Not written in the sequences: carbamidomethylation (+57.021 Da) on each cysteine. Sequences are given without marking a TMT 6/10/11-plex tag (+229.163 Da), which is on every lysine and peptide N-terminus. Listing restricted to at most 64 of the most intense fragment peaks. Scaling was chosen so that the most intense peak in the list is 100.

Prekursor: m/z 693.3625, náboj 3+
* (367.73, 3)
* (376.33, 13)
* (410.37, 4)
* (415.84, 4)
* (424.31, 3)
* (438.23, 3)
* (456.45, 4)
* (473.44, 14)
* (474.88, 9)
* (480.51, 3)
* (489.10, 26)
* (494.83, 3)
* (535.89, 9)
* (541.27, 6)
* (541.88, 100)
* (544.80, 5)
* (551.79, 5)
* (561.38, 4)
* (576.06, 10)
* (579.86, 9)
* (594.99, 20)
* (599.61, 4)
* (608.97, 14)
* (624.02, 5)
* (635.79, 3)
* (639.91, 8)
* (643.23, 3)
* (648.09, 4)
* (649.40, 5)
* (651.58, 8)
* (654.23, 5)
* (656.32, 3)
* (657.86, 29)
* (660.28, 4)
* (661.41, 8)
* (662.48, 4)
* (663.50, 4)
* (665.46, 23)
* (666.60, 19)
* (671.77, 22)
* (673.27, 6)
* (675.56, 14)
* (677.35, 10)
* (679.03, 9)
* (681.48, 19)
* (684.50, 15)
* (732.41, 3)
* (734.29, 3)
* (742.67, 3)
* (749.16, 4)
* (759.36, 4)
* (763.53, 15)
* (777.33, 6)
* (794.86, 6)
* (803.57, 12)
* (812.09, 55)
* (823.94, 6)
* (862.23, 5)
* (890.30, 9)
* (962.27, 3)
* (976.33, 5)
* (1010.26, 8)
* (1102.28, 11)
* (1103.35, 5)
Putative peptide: RGYQLEPDLSEEVSAR
Probability correct: 0.90
Mods: only the fixed ones | Molecular formula: C86[13C]4H145N24[15N]O31 | Calculated mass: 2077.0643 Da | Precursor mass error: +0.7 ppm | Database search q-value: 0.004 | Protein match: Sentrin-specific protease 2 (SENP2, Q9HC62) | Location: 313-328 | Organism: Homo sapiens
Labelled peaks:
ion	m/z
y(5)	561.38
y(7)	777.33
y(8)	890.30
y(10)++	551.79
b(4)	734.29
b(6)++	489.10
b(8)++	594.99
b(9)++	651.58
b(12)++	823.94

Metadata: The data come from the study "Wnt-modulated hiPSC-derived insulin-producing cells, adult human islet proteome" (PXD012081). The sample comes from Homo sapiens. Proteolytic enzyme: trypsin. Measured on Orbitrap Fusion (CID). Fragment tolerance: 0.5 m/z.